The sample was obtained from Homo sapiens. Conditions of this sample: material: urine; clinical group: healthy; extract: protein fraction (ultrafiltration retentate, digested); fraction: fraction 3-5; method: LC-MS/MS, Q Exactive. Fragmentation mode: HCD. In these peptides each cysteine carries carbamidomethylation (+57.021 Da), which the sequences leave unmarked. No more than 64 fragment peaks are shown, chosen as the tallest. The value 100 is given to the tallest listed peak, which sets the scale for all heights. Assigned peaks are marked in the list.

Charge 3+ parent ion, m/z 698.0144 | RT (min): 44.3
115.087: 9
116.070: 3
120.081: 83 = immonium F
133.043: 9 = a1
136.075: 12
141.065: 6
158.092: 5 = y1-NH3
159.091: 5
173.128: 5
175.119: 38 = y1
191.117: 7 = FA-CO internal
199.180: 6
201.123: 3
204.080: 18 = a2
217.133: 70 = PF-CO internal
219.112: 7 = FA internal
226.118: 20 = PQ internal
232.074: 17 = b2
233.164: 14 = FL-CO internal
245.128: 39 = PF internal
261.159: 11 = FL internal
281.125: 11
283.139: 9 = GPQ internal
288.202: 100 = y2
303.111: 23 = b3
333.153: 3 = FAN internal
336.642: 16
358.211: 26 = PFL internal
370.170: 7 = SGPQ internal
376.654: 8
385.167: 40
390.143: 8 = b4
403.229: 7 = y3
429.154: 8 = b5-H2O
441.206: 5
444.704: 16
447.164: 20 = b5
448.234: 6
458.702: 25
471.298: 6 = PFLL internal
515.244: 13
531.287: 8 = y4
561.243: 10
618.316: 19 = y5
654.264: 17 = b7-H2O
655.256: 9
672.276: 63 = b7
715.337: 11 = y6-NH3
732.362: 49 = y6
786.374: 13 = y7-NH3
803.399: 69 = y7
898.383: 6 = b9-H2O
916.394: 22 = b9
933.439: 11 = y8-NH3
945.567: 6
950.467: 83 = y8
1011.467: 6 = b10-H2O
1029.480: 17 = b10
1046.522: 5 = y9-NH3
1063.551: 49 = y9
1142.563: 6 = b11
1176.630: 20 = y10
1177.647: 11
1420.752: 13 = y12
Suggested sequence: CAASGPQPFLLFANSQDIR (prob. 99%)
PTMs: only the fixed ones
Molecular formula: C92H142N26O28S
Share of listed intensity explained: 82%
Species: Homo sapiens
Neutral mass: 2091.021 Da
Order not fixed by the main ion series: C1-A2, P6-Q7, P8-F9